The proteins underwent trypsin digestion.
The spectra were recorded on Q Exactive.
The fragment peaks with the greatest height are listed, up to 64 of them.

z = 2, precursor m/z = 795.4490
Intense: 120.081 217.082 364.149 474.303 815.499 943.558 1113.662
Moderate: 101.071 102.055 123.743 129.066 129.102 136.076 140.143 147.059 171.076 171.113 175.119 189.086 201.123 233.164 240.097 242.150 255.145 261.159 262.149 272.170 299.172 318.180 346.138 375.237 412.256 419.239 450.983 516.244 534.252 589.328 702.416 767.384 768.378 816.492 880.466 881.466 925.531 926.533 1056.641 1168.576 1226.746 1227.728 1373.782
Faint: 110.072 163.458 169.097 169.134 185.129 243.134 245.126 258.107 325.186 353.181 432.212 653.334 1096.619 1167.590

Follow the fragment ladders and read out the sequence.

At charge 2+, a precursor m/z of 795.4490 gives a neutral mass of 1588.883 Da.

y series (read from the C-terminus; start 19.018, water plus a proton):
y1 175.119: +156.101 = R
y2 262.149: +87.030 = S
y3 375.237: +113.088 = L/I
y4 474.303: +99.066 = V
y5 589.328: +115.025 = D
y6 702.416: +113.088 = L/I
y7 815.499: +113.083 = L/I
y8 943.558: +128.059 = Q
y9 1056.641: +113.083 = L/I
y10 1113.662: +57.021 = G
y11 1226.746: +113.084 = L/I
End of the y ladder to MH+: 363.14 = an unresolved gap

b ions in order from the N-terminus, measured from a proton (1.007):
b2 217.082: +216.075 = a gap consistent with C + L/I, or D + T, or E + S
b3 364.149: +147.067 = F
b5 534.252: +170.103 = a gap consistent with A + V, or G + L/I

That gives [216.075 Da]FLGLQLLDVLSR; these steps do not settle the rest. Mass does not tell L from I, so L stands for either.

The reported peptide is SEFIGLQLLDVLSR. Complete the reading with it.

216.075 = SE (calculated 216.075)
Total: 1588.882 Da calculated, 1588.883 Da from the precursor.

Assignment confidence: very strong
Ions assigned:
101.071	imm Q
102.055	imm E
120.081	imm F
171.113	IG internal
175.119	y1
189.086	a2
201.123	LS internal
217.082	b2
233.164	FI-CO internal
242.150	LQ internal
245.126	y2-NH3
261.159	FI internal
262.149	y2
299.172	GLQ internal
318.180	FIG internal
346.138	b3-H2O
364.149	b3
375.237	y3
412.256	IGLQ internal
474.303	y4
516.244	b5-H2O
534.252	b5
589.328	y5
702.416	y6
815.499	y7
926.533	y8-NH3
943.558	y8
1056.641	y9
1113.662	y10
1226.746	y11